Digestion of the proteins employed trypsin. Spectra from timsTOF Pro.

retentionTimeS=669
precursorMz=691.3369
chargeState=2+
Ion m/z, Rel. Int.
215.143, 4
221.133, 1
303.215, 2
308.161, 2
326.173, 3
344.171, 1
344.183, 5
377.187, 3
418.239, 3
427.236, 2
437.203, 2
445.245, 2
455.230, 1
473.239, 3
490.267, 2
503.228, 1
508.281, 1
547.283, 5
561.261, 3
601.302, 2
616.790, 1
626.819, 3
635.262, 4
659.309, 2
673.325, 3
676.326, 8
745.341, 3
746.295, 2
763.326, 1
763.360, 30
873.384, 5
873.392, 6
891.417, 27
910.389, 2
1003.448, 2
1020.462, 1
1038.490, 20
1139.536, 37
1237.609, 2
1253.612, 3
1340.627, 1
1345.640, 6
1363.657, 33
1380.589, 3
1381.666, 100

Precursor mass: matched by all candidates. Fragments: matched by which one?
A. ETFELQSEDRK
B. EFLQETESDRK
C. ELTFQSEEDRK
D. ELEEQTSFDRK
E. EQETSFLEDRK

C, namely ELTFQSEEDRK.

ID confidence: 99%
Annotated peaks: 215.143 (a2+), 303.215 (y2+), 326.173 (b3-H2O+), 344.183 (b3+), 418.239 (y3+), 437.203 (y7-H2O++), 473.239 (b4-H2O+), 490.267 (internal LTFQ), 547.283 (y4+), 561.261 (y9-H2O++), 601.302 (b5-H2O+), 626.819 (y10++), 659.309 (y5-NH3+), 676.326 (y5+), 745.341 (y6-H2O+), 763.360 (y6+), 891.417 (y7+), 1038.490 (y8+), 1139.536 (y9+), 1381.666 (parent+)